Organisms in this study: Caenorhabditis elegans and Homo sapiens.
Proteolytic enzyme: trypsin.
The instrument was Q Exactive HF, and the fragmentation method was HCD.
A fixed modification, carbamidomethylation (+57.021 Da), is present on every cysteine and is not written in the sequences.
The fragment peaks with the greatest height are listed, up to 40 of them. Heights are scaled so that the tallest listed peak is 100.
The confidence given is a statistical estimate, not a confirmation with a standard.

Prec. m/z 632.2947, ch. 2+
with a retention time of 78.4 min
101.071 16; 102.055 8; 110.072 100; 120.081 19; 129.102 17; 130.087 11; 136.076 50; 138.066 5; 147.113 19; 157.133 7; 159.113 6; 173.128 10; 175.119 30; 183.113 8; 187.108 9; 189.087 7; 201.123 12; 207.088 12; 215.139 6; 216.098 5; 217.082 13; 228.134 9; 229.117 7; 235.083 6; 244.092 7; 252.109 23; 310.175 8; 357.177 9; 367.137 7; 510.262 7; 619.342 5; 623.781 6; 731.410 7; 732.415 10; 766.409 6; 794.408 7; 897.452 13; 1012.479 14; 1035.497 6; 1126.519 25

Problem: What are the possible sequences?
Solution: HNDMFTELTR
Conf.: very high

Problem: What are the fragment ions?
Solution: 175.119 y1, 619.342 y5, 310.175 y5++, 766.409 y6, 897.452 y7, 1012.479 y8, 1126.519 y9, 252.109 b2, 367.137 b3, 235.083 b2-NH3, 623.781 prec-NH3++, 215.139 internal LT, 102.055 imm E, 110.072 imm H, 120.081 imm F

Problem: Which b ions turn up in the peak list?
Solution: b2 and b3.